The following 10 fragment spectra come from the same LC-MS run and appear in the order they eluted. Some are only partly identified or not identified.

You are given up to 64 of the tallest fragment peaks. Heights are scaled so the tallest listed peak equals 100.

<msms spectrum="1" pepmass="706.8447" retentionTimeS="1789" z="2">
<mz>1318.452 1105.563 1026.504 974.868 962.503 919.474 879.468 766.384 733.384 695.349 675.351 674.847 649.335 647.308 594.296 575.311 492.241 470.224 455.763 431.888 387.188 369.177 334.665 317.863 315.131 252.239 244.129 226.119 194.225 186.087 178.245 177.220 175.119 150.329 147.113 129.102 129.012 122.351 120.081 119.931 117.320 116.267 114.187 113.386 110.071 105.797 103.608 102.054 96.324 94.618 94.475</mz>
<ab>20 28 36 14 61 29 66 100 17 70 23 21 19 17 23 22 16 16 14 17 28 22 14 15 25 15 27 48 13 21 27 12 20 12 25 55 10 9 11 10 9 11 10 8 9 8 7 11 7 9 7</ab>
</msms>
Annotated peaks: 175.119 y1 +R, 594.296 y5, 695.349 y6 +T, 766.384 y7 +A, 879.468 y8 +L, 1026.504 y9 +M[+15.9949], 649.335 y11++ +KE[+14.0157], 244.129 b2 +DK, 387.188 b3 +E[+14.0157], 647.308 b5 +M[+15.9949]L, 962.503 y9-CH4SO, 1105.563 y10-CH4SO, 226.119 b2-H2O, 369.177 b3-H2O, 470.224 b4-CH4SO, 674.847 prec-CH4SO++, 120.081 F immonium, 675.351 prec-CH4SO++ M+1
Call: DKE[+14.0157]M[+15.9949]LATAFSNR (confidence 90%)
Calculated mass: 1411.6766 Da; Order not fixed by the main ion series: A8-N11

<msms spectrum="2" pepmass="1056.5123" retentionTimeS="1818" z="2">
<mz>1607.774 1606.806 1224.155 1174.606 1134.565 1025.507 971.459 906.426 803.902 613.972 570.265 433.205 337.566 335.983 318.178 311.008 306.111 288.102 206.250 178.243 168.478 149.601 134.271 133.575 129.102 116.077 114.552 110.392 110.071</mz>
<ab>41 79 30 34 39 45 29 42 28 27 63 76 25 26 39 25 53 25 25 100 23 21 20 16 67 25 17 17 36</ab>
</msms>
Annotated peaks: 318.178 y3 +GNK, 433.205 y4 +N[+0.9840], 570.265 y5 +H, 1134.565 y11, 1606.806 y15, 803.902 y15++, 306.111 b3 +ASM[+15.9949], 129.102 y1-H2O, 288.102 b3-H2O, 110.071 H immonium
Call: ASM[+15.9949]ISPEFVGHTVAVHN[+0.9840]GNK (confidence 90%)
Calculated mass: 2111.0106 Da; Species: Prevotella intermedia; Order not fixed by the main ion series: A1-M3, I4-S5, P6-V9, G10-V15, G18-K20

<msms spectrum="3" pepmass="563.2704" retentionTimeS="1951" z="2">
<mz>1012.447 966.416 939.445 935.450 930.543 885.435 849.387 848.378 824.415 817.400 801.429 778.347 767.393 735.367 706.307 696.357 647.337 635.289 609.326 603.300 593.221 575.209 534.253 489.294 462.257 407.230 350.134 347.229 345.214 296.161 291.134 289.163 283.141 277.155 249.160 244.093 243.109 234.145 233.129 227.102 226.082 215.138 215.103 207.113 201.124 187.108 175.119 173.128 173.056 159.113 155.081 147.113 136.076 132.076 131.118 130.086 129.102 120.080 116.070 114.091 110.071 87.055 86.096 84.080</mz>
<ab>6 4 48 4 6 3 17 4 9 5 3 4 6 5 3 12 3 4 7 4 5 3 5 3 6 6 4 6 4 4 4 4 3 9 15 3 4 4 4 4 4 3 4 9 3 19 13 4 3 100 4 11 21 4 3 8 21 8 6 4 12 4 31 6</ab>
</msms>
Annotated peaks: 175.119 y1 +R, 289.163 y2 +N, 778.347 y6, 849.387 y7 +A, 1012.447 y8 +Y, 277.155 b2 +LY, 249.160 a2, 86.096 L/I immonium, 87.055 N immonium, 136.076 Y immonium
Call: LYAEAAW[+31.9898]NR (confidence 60%)

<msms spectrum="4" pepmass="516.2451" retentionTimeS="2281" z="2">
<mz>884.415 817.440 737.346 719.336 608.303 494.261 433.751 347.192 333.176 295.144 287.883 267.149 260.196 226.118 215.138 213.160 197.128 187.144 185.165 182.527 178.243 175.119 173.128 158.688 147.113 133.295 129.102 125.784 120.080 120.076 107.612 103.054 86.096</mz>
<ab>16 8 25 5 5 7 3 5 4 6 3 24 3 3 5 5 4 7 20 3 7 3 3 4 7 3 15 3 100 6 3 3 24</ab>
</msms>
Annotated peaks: 147.113 y1 +K, 347.192 y3 +GE[+14.0157], 494.261 y4 +F, 608.303 y5 +N, 737.346 y6 +E, 884.415 y7 +F, 295.144 b2 +FF, 129.102 y1-H2O, 719.336 y6-H2O, 267.149 a2, 120.080 F immonium
Call: FFENFGE[+14.0157]K (confidence 85%)
Calculated mass: 1030.4760 Da; Order not fixed by the main ion series: G6-E7

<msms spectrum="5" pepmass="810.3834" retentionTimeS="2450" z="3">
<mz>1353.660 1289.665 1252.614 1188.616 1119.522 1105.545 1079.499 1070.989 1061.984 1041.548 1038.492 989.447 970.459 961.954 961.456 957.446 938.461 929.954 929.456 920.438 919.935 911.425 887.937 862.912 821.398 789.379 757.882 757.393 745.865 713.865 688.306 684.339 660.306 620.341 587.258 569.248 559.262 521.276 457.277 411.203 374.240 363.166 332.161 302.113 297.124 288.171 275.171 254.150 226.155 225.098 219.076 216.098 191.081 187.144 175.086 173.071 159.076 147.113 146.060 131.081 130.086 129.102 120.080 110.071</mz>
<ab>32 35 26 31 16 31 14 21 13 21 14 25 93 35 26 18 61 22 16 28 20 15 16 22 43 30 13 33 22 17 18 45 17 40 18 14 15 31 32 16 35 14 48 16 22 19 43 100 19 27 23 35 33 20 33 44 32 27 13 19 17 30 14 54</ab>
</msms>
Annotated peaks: 147.113 y1 +K, 275.171 y3 +GA, 374.240 y4 +V, 521.276 y5 +M[+15.9949], 684.339 y6 +Y, 821.398 y7 +H, 411.203 y7++, 159.076 b2 +GT, 129.102 y1-H2O, 130.086 y1-NH3, 457.277 y5-CH4SO, 620.341 y6-CH4SO, 1119.522 y10-NH3, 254.150 b3-H2O, 131.081 a2, 363.166 int TNF, 110.071 H immonium, 120.080 F immonium
Call: GTLWTNFSHTFSN[+0.9840]LHYM[+15.9949]VGAK picked at isotope +1 (confidence 55%) / GTLWTN[+0.9840]FSHTFSNLHYM[+15.9949]VGAK picked at isotope +1 (confidence 35%)
Species: Prevotella intermedia

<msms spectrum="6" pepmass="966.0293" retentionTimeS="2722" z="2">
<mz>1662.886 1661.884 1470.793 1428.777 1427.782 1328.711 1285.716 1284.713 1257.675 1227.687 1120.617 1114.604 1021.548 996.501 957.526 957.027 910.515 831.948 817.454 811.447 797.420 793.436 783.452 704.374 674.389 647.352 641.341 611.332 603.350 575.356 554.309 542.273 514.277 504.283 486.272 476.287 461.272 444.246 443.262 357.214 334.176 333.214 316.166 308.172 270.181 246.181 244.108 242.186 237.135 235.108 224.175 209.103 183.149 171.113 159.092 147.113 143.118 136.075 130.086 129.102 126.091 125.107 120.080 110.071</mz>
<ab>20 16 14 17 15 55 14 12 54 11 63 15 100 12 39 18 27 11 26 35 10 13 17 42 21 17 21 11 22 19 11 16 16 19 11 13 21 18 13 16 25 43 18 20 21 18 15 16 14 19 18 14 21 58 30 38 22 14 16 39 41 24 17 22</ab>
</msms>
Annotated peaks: 147.113 y1 +K, 246.181 y2 +V, 333.214 y3 +S, 461.272 y4 +Q, 647.352 y5 +W, 704.374 y6 +G, 817.454 y7 +L, 1021.548 y9 +GF, 1120.617 y10 +V, 1257.675 y11 +H, 1328.711 y12 +A, 1427.782 y13 +V, 1661.884 y15 +SF, 171.113 b1 +[+42.0106]-K, 270.181 b2 +V, 357.214 b3 +S, 504.283 b4 +F, 603.350 b5 +V, 674.389 b6 +A, 811.447 b7 +H, 910.515 b8 +V, 1114.604 b10 +GF, 1227.687 b11 +L, 1284.713 b12 +G, 1470.793 b13 +W, 129.102 y1-H2O, 130.086 y1-NH3, 443.262 y4-H2O, 444.246 y4-NH3, 486.272 b4-H2O, 793.436 b7-H2O, 143.118 a1, 242.186 a2, 476.287 a4, 575.356 a5, 783.452 a7, 957.027 prec-H2O++, 957.526 prec-NH3++, 209.103 int AH, 235.108 int SF, 237.135 int HV, 244.108 int GW, 308.172 int VAH, 316.166 int VSF-H2O, 334.176 int VSF, 110.071 H immonium, 120.080 F immonium, 159.092 W immonium, 1285.716 b12 M+1, 1428.777 y13 M+1, 1662.886 y15 M+1
Call: [+42.0106]-KVSFVAHVGFLGWQSVK (confidence 85%)
Calculated mass: 1930.0465 Da; Order not fixed by the main ion series: G9-F10

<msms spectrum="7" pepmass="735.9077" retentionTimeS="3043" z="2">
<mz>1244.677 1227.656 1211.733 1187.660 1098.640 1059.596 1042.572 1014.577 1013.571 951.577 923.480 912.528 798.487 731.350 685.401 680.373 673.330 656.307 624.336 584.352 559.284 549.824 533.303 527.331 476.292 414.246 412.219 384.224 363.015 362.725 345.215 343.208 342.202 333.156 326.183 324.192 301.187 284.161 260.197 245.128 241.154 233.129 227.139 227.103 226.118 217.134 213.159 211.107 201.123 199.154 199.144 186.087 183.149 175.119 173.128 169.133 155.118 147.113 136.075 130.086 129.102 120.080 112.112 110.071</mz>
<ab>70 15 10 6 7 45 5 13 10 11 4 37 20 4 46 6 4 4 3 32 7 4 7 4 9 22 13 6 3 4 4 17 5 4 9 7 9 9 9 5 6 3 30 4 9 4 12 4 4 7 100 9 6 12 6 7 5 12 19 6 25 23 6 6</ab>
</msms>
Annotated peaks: 175.119 y1 +R, 343.208 y3 +PA, 414.246 y4 +A, 527.331 y5 +I, 584.352 y6 +G, 685.401 y7 +T, 798.487 y8 +L, 912.528 y9 +N, 1059.596 y10 +F, 1187.660 y11 +Q, 1244.677 y12 +G, 227.139 b2 +[+26.0157]-SI, 284.161 b3 +G, 412.219 b4 +Q, 559.284 b5 +F, 673.330 b6 +N, 326.183 y3-NH3, 1042.572 y10-NH3, 1227.656 y12-NH3, 656.307 b6-NH3, 199.144 a2, 384.224 a4, 186.087 int GQ, 333.156 int GQF, 120.080 F immonium
Call: [+26.0157]-SIGQFNLTGIAPAR (confidence 65%)

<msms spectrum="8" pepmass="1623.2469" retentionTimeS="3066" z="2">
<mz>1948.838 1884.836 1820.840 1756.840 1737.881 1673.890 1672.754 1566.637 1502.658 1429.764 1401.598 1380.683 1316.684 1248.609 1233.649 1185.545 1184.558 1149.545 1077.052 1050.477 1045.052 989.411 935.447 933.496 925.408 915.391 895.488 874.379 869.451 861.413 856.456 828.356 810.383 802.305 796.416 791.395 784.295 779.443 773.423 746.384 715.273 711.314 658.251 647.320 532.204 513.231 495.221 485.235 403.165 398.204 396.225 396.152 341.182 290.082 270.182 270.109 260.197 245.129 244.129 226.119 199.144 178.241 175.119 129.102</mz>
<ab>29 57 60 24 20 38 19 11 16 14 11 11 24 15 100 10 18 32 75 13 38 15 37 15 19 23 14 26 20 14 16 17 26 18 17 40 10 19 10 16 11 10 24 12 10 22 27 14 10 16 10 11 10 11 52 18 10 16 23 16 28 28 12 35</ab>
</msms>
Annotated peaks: 175.119 y1 +R, 711.314 y5, 874.379 y6 +Y, 989.411 y7 +D, 1566.637 y12, 1948.838 y16, 199.144 b2 +VV, 270.182 b3 +A, 796.416 b9, 895.488 b10 +V, 1184.558 b12 +C[+57.0215]E, 1401.598 y11-CH4SO, 1502.658 y12-CH4SO, 1672.754 y14-CH4SO, 1884.836 y16-CH4SO
Call: VVAISGPDGVC[+57.0215]EIPDGITSEM[+15.9949]IDYMLEM[+31.9898]R (confidence 20%) / VVAISGPDGVC[+57.0215]EIPDGITSEM[+15.9949]IDYM[+31.9898]LEMR (confidence 20%)
These differ only in where the modification sits.

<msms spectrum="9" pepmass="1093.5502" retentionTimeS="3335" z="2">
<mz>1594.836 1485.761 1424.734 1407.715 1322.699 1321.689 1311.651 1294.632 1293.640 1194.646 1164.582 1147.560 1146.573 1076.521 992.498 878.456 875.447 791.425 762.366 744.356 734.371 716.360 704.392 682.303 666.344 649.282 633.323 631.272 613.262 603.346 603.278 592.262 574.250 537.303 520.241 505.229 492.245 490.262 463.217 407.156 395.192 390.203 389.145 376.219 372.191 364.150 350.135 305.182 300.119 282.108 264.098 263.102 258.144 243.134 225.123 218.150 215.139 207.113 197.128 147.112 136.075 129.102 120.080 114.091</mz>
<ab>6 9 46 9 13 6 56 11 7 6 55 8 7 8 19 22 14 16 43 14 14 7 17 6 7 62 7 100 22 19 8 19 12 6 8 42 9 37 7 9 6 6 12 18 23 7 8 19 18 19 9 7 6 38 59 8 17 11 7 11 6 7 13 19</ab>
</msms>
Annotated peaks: 147.112 y1 +K, 218.150 y2 +A, 305.182 y3 +S, 376.219 y4 +A, 490.262 y5 +N, 603.346 y6 +L, 704.392 y7 +T, 791.425 y8 +S, 878.456 y9 +S, 992.498 y10 +N, 1164.582 y12 +AT, 1311.651 y13 +F, 1424.734 y14 +L, 1594.836 y16 +GI, 243.134 b2 +[+42.0106]-VT, 390.203 b3 +F, 505.229 b4 +D, 592.262 b5 +S, 649.282 b6 +G, 762.366 b7 +I, 875.447 b8 +L, 129.102 y1-H2O, 1076.521 y11-NH3, 1146.573 y12-H2O, 1147.560 y12-NH3, 1293.640 y13-H2O, 1294.632 y13-NH3, 1407.715 y14-NH3, 225.123 b2-H2O, 372.191 b3-H2O, 574.250 b5-H2O, 631.272 b6-H2O, 744.356 b7-H2O, 114.091 a1, 215.139 a2, 734.371 a7, 258.144 int SGI, 263.102 int FD, 350.135 int FDS, 364.150 int TFD, 407.156 int FDSG, 120.080 F immonium
Call: [+42.0106]-VTFDSGILFATNSSTLNASAK (confidence 90%)
Calculated mass: 2185.0903 Da; Order not fixed by the main ion series: V1-T2, A10-T11

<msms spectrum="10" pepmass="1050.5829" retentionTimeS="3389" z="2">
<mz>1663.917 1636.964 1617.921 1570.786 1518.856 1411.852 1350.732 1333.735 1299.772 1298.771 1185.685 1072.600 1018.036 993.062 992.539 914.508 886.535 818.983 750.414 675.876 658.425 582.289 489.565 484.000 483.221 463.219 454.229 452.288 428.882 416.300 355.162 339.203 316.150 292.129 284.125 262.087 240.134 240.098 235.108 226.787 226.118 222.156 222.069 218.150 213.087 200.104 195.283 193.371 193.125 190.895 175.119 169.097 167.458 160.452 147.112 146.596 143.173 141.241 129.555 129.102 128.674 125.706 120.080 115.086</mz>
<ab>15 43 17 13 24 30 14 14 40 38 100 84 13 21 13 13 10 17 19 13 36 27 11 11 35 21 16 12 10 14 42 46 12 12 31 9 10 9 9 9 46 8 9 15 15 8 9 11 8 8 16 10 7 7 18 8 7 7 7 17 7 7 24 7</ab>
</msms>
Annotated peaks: 175.119 y1 +R, 416.300 y3 +KL, 658.425 y5 +IE, 886.535 y7 +ID, 1072.600 y9 +GE, 1185.685 y10 +I, 1298.771 y11 +I, 1411.852 y12 +L, 1636.964 y14 +PQ, 818.983 y14++, 235.108 b2 +FS, 463.219 b4 +LD, 316.150 int SLD, 339.203 int PQL, 452.288 int PQLI, 454.229 int LDPQ, 120.080 F immonium, 1299.772 y11 M+1
Call: FSLDPQLIIGEIDIEKLR picked at isotope +1 (confidence 90%)
Calculated mass: 2098.1674 Da; Order not fixed by the main ion series: F1-S2, L3-D4, P5-Q6, G10-E11, I12-D13, I14-E15, K16-L17

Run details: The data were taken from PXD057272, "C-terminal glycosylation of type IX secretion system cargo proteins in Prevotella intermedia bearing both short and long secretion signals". The sample derives from Prevotella intermedia ATCC 25611 = DSM 20706. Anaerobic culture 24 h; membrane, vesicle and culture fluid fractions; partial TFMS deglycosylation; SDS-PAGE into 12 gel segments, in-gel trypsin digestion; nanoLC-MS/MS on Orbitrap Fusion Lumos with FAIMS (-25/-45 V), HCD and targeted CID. Sample conditions: strain: ATCC 25611; medium: brain-heart infusion and tryptic soy broth with hemin, vitamin K and cysteine; time: 24 h growth. Enzymatic digestion was performed using trypsin. Instrument for these spectra: Orbitrap Fusion Lumos.